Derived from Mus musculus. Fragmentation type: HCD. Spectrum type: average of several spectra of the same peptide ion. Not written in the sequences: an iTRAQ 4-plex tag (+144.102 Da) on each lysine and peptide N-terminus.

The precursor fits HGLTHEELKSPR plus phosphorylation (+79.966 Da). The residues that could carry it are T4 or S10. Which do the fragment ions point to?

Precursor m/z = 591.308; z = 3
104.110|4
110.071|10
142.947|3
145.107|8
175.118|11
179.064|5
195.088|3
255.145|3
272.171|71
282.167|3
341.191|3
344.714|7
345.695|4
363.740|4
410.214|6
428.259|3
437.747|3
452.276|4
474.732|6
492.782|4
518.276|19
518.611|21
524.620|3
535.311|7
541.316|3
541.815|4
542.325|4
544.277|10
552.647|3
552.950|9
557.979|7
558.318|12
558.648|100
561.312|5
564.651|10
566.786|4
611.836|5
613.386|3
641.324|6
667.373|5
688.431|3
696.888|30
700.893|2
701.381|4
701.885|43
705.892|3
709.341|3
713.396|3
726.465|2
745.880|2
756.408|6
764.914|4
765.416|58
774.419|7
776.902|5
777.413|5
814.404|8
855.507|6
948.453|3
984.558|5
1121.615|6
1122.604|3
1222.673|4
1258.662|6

The signal assigned to b6++ at 410.214, b7++ at 474.732 and b9++ at 667.373 is compatible with S10 and not with T4. S10 carries the modification: HGLTHEELKS(+79.97)PR.

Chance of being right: 99%
Ions assigned: 558.65 p-H3PO4+++ | 272.17 y2 | 701.89 b10-H3PO4++ | 696.89 y11-H3PO4++ | 175.12 y1 | 110.07 immonium H | 145.11 whole tag | 535.31 b4-H2O | 410.21 b6++ | 474.73 b7++ | 1121.62 y8-H3PO4 | 855.51 y6-H3PO4 | 984.56 y7-H3PO4 | 561.31 y8-H3PO4++ | 667.37 b9++ | 611.84 y9-H3PO4++ | 452.28 b3 | 345.70 b5++ | 363.74 y5-H3PO4++ | 1222.67 y9-H3PO4 | 492.78 y7-H3PO4++ | 428.26 y6-H3PO4++ | 613.39 y4-H3PO4 | 282.17 b1 | 341.19 y3-H3PO4 | 255.15 y2-NH3 | 948.45 b7 | 1122.60 y8-H3PO4 M+1 | 726.47 y5-H3PO4 | 745.88 y11++